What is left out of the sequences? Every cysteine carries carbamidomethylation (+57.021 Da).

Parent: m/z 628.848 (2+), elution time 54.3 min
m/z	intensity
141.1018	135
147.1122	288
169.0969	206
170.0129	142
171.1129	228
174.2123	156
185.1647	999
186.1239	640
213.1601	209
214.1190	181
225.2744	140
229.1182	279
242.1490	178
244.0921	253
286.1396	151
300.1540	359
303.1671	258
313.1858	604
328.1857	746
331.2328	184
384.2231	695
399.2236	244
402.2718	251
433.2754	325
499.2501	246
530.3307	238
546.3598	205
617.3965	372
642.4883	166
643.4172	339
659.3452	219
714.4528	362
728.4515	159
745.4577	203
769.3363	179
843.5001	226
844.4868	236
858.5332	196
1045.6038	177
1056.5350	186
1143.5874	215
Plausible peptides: {"LGDQEAIQAAIK": 0.99}
PTMs: none
Calculated mass: 1255.6772 Da
Protein: Bisphosphoglycerate mutase (BPGM, P07738)
Protein's organism: Homo sapiens
Precursor neutral mass: 1255.681 Da
Cleavage: one end was not made by the enzyme
Residues the ladder does not order: A10-I11
What each peak is:
147.11,y1
171.11,b2
286.14,b3
313.19,internal-AIQ
331.23,y3
384.22,internal-AIQA
402.27,y4
530.33,y5
643.42,y6
714.45,y7
843.50,y8
1143.59,y11

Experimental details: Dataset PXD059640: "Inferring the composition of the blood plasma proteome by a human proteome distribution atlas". Species: Homo sapiens. Cleavage enzyme: trypsin. The measurements used Q Exactive as the mass spectrometer and HCD for fragmentation.